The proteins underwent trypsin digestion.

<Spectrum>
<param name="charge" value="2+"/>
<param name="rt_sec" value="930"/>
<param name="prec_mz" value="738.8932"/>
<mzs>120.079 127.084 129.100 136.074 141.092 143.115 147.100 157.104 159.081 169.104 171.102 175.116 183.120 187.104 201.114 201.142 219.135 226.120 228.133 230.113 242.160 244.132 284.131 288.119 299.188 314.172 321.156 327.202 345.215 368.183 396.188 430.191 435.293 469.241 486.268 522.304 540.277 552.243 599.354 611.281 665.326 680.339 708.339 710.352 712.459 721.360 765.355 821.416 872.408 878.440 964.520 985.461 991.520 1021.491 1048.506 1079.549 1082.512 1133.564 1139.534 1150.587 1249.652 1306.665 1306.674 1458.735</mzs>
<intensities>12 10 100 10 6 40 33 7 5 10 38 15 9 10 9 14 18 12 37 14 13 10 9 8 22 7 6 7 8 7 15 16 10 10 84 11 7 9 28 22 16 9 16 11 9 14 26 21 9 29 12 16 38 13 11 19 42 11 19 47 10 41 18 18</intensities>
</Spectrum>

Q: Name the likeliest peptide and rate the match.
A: AVGVADDHILPGNAK 0.99

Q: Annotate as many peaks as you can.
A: y5 (486.268) | y6 (599.354) | y9 (964.520) | y10 (1079.549) | y10^2 (540.277) | y11 (1150.587) | y12 (1249.652) | y13 (1306.674) | b3 (228.133) | b4 (327.202) | b8 (765.355) | b9 (878.440) | b10 (991.520) | y5-17 (469.241) | y11-17 (1133.564)

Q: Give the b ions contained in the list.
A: b3, b4, b8, b9 and b10.